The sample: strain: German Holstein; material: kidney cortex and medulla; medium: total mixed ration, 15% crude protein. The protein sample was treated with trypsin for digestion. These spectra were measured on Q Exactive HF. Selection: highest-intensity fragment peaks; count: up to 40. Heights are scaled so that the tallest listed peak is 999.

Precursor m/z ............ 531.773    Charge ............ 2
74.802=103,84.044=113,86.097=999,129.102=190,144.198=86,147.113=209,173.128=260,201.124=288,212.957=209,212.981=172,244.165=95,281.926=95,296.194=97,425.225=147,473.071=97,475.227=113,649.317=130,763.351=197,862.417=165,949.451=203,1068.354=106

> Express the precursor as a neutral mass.
Evaluating 2 × (m/z − 1.00728) gives 1061.531 Da.

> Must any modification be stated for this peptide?
No, none to report.

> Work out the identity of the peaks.
147.113 -> y1 | 425.225 -> y3 | 649.317 -> y5 | 763.351 -> y6 | 862.417 -> y7 | 949.451 -> y8 | 475.227 -> y8 2+ | 201.124 -> b2 | 129.102 -> y1-H2O | 173.128 -> a2 | 86.097 -> L/I immonium

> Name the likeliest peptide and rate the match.
LSVNSHFMK
Conf.: 99%